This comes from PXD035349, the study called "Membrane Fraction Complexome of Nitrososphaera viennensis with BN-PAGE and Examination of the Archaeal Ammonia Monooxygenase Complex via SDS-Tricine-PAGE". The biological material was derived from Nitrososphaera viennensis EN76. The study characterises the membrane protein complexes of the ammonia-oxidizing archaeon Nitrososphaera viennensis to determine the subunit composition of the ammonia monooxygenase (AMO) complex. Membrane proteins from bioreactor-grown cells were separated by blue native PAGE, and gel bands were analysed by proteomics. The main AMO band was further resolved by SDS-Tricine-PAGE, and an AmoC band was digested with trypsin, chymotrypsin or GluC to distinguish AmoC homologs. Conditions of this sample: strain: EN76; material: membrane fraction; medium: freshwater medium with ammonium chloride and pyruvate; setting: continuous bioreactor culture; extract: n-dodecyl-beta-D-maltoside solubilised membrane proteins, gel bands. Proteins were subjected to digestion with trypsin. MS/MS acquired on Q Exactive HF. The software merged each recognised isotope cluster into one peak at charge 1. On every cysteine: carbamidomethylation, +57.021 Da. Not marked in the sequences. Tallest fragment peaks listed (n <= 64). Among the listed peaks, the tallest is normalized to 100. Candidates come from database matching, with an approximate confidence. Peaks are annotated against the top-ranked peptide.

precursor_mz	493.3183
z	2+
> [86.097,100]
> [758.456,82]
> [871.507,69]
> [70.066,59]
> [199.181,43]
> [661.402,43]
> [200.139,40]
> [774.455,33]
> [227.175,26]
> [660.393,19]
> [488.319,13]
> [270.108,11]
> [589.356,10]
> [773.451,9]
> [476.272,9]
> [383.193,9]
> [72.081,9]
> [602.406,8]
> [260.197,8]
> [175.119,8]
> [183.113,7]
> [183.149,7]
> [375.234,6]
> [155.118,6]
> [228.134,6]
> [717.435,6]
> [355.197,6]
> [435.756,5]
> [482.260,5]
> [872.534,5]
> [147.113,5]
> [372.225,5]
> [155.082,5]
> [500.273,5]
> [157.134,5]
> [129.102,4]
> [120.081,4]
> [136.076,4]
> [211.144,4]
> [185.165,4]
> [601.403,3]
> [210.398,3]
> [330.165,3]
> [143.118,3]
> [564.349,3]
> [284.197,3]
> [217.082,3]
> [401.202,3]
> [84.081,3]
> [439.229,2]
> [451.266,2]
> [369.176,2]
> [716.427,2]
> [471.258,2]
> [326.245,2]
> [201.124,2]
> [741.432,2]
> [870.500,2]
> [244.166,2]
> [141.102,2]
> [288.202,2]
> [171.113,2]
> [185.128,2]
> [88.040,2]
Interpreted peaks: [(147.113, "y1+"), (260.197, "y2+"), (476.272, "y4+"), (589.356, "y5+"), (660.393, "y6+"), (227.175, "b2+"), (326.245, "b3+"), (129.102, "y1-H2O+"), (199.181, "a2+"), (284.197, "internal-LVA"), (330.165, "internal-ISE"), (401.202, "internal-AISE"), (72.081, "V immonium"), (84.081, "K-NH3 immonium"), (86.097, "L/I immonium")]
Best match: LLVAISEIK, probability 99%
Modifications: none
Chemical formula: C46H84N10O13
Calculated monoisotopic mass: 984.6219 Da
Explained intensity: 32%
Protein match: Small ribosomal subunit protein uS13 (rps13p, A0A060HPB0)
Species: Nitrososphaera viennensis
Observed mass: 984.622 Da
Order not shown by the fragments: S6-E7